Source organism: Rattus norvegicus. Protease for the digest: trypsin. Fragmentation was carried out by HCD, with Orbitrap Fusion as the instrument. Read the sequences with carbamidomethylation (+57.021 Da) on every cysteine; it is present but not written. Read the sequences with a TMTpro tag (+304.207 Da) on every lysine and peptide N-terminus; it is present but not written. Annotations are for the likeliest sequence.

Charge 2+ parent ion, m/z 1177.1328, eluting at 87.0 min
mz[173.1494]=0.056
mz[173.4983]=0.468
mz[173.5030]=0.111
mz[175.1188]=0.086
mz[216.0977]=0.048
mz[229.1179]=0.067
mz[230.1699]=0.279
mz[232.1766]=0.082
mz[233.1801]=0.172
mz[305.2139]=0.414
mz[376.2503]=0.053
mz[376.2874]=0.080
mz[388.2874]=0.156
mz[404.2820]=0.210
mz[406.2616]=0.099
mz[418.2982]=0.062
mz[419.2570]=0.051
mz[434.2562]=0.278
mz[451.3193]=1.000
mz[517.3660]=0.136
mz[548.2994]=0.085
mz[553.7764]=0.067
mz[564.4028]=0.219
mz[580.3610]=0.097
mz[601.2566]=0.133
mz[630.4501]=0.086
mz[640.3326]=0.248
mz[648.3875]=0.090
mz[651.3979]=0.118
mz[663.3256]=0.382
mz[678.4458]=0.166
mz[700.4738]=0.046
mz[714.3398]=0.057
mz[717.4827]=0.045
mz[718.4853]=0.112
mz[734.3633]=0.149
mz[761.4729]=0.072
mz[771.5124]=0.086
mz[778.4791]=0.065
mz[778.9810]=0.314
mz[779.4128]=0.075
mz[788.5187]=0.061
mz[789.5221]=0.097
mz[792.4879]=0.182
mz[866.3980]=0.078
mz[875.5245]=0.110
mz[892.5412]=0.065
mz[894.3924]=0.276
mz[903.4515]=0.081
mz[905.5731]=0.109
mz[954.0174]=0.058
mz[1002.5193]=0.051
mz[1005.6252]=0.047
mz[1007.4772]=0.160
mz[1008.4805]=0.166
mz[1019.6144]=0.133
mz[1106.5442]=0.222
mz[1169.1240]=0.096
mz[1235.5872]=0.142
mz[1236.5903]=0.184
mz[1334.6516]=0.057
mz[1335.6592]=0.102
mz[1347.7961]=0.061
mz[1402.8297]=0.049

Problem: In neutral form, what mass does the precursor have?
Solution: By the relation M = (m/z − 1.00728) × 2, M is 2352.251 Da.

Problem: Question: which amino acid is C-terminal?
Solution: Residue: lysine (K).

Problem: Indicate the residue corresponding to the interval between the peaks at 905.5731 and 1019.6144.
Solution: Gap: 114.0413 | Match: asparagine (N) | Residue mass: 114.0429

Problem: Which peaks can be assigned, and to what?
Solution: y1 +K = 451.3193 | y2 +I = 564.4028 | y3 +N = 678.4458 | y4 +N = 792.4879 | y5 +L = 905.5731 | y6 +N = 1019.6144 | b1 +E = 434.2562 | b2 +N = 548.2994 | b3 +D = 663.3256 | b4 +A = 734.3633 | b5 +C = 894.3924 | b6 +L = 1007.4772 | b7 +V = 1106.5442 | b8 +E = 1235.5872 | b9 +V = 1334.6516 | a1 = 406.2616 | a5 = 866.3980 | whole tag = 305.2139 | b6+i = 1008.4805 | b8+i = 1236.5903

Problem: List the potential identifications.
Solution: ENDACLVEVNLNNIK
Reliability: high, 99%
Could also be: none close

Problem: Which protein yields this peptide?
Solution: Tropomodulin 3 (Tmod3, F7F0R0), residues 195 to 209.

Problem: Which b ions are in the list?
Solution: b1, b2, b3, b4, b5, b6, b7, b8 and b9.

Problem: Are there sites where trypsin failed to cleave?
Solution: Zero.